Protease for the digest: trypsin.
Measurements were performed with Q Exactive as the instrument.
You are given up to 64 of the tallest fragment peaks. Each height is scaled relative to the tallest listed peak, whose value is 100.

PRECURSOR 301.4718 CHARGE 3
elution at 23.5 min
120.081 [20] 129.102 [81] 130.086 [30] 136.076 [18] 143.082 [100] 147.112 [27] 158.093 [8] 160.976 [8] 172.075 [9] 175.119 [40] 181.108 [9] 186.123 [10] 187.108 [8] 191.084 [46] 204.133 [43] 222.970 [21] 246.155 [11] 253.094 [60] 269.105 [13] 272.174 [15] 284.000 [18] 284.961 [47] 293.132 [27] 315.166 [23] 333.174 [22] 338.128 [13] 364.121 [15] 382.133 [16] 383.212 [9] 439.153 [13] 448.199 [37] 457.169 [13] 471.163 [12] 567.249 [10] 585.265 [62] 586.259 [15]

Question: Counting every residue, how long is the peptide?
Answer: Residues: 8.

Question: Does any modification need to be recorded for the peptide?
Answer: Negative.

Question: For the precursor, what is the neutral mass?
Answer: 901.394 Da, which is the difference m/z − 1.00728 multiplied by 3.

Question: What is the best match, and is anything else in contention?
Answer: VSMHDEGK, very high, 99%

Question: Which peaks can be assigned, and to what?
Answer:
- 129.102: y(1)-H2O
- 585.265: y(5)
- 204.133: y(2)
- 448.199: y(4)
- 130.086: y(1)-NH3
- 147.112: y(1)
- 293.132: y(5) 2+
- 315.166: y(3)-H2O
- 333.174: y(3)
- 382.133: internal HDE
- 364.121: internal HDE-H2O
- 439.153: internal HDEG
- 471.163: internal SMHD
- 186.123: y(2)-H2O
- 567.249: y(5)-H2O
- 187.108: b(2)

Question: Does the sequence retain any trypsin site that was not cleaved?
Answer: None present.

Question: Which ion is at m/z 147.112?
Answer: At m/z 147.112: y(1), corresponding to the last residue (K), charge 1+.

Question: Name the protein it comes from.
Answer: Titin (Ttn, A0A8I5ZUN3), residues 12299 to 12306 (not unique: other genes encoding it, 1).